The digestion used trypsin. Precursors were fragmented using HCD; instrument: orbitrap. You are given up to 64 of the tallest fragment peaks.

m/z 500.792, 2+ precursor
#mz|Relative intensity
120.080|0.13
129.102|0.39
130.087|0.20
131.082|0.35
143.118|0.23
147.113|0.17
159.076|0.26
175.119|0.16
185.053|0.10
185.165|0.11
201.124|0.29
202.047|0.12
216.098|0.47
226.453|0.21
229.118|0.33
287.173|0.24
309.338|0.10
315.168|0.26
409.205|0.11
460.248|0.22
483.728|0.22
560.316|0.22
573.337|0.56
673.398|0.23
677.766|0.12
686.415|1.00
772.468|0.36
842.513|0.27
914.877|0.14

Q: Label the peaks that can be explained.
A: {"175.119": "y1 +R", "460.248": "y4 +DAV", "573.337": "y5 +I", "287.173": "y5^2", "686.415": "y6 +I", "842.513": "y8 +GV", "159.076": "b2 +SA", "216.098": "b3 +G", "315.168": "b4 +V", "131.082": "a2", "201.124": "int(ID-28)", "229.118": "int(ID)"}

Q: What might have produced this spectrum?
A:
- SAGVIIDAVR, 0.99

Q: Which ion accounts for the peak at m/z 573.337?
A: m/z 573.337 represents y5, namely the last 5 residues (IDAVR), charge 1+.

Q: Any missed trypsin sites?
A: No, none.